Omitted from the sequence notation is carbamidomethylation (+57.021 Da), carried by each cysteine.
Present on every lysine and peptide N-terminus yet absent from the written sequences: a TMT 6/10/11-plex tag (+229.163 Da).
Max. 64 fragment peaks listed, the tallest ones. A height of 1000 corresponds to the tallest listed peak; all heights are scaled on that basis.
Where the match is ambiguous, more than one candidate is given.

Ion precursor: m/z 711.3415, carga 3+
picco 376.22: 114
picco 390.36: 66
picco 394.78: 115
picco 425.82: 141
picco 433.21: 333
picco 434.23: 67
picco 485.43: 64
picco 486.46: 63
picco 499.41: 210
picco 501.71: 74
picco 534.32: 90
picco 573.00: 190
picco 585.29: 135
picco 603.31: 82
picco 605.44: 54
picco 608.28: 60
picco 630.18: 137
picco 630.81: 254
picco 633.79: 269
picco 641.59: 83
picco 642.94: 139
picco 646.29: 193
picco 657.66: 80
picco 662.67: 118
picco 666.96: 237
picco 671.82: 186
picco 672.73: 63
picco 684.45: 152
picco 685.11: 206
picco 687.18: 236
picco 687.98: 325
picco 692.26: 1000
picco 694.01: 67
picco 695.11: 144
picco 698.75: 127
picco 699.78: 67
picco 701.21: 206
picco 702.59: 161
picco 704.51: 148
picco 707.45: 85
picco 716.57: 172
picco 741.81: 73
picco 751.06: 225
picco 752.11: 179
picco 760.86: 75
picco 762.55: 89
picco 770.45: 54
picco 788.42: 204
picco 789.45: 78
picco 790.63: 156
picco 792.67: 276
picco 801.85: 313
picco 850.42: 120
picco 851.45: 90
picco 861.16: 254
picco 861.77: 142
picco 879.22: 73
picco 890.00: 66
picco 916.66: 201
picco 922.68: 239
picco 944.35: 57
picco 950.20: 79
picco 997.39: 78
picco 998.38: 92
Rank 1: HPDEAAFFDTAS(ph)TGK - 0.55 / HPDEAAFFDT(ph)ASTGK - 0.40
Same sequence; the site is what is uncertain.
Protein match: Fibrinogen alpha chain (FGA, P02671)
Peak labels, assuming the first:
376.22 → y1
390.36 → b5(2+)
425.82 → b6(2+)
433.21 → y2
434.23 → y2 iso1
499.41 → b7(2+)
534.32 → y3
573.00 → b8(2+)
603.31 → y4-H3PO4
701.21 → y4
716.57 → b11(2+)
751.06 → b12-H3PO4(2+)
801.85 → b13-H3PO4(2+)
850.42 → b6 or b13(2+)
879.22 → b14(2+)
997.39 → b7

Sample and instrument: This one is from Homo sapiens. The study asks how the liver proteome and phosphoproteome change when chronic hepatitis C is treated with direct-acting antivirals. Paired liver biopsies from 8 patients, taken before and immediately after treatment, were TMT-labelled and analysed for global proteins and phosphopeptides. The sample: material: liver biopsy; clinical group: chronic hepatitis C virus infection; treatment: before and after direct-acting antiviral therapy mixed in TMT plex. Acquired on Orbitrap Fusion. The fragment scans are low resolution (about ±0.5 m/z).